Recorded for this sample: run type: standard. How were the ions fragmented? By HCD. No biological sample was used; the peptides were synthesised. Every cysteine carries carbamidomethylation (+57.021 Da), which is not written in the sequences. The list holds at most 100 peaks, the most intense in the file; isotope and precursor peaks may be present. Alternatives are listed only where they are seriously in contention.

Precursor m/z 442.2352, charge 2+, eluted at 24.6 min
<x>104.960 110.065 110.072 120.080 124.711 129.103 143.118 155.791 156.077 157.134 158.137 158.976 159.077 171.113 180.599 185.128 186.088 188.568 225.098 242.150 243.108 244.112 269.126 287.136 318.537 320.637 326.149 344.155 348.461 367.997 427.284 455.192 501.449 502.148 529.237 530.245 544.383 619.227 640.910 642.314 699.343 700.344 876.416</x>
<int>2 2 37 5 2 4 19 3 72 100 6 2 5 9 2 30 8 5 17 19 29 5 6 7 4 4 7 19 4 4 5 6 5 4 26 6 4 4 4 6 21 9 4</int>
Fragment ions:
110.072: imm H
143.118: internal LG-CO
156.077: y_1
157.134: a_2
158.137: a_2 isotope
171.113: internal LG
185.128: b_2
186.088: internal GQ
225.098: y_2-H2O
242.150: b_3
243.108: y_2
244.112: y_2 isotope
269.126: internal GQT-H2O
287.136: internal GQT
326.149: y_3-H2O
344.155: y_3
455.192: y_4-NH3
529.237: y_5
530.245: y_5 isotope
642.314: y_6
699.343: y_7
700.344: y_7 isotope
Shortlist:
* ALGLGQTSH [firm]
Mods: none | Calculated monoisotopic mass: 882.4559 Da | Matched intensity: 85% | Bond coverage: 6 of 8 | Neutral mass: 882.456 Da